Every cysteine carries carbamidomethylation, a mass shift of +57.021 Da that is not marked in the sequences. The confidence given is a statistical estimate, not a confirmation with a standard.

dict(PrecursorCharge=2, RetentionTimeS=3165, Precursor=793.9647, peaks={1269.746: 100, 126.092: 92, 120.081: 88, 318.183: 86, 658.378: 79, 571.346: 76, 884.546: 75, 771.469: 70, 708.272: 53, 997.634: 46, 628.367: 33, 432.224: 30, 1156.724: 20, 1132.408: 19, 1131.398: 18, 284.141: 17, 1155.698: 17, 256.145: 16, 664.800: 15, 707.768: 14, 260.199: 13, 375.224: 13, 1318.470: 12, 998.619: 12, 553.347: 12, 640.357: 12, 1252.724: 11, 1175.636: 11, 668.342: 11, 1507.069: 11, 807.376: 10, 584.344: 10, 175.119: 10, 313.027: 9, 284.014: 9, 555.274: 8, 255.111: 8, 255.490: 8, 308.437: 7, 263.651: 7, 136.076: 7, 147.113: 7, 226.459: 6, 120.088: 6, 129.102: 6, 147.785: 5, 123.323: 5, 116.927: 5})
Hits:
1) (ac)-FKNGTLILSPVDIK - 60%
2) FK(ac)NGTLILSPVDIK - 40%
Localization is not certain.
Species: Homo sapiens; Observed mass: 1585.915 Da
Labelled peaks (best match): {"120.081": "immonium F", "129.102": "y1-H2O", "147.113": "y1", "260.199": "y2", "318.183": "b2", "375.224": "y3", "432.224": "b3", "571.346": "y5", "658.378": "y6", "771.469": "y7", "884.546": "y8", "997.634": "y9", "1155.698": "y11", "1252.724": "y12-NH3", "1269.746": "y12"}

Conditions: This sample is of Homo sapiens origin. Protein cleavage by trypsin. MS2 fragmentation method: HCD.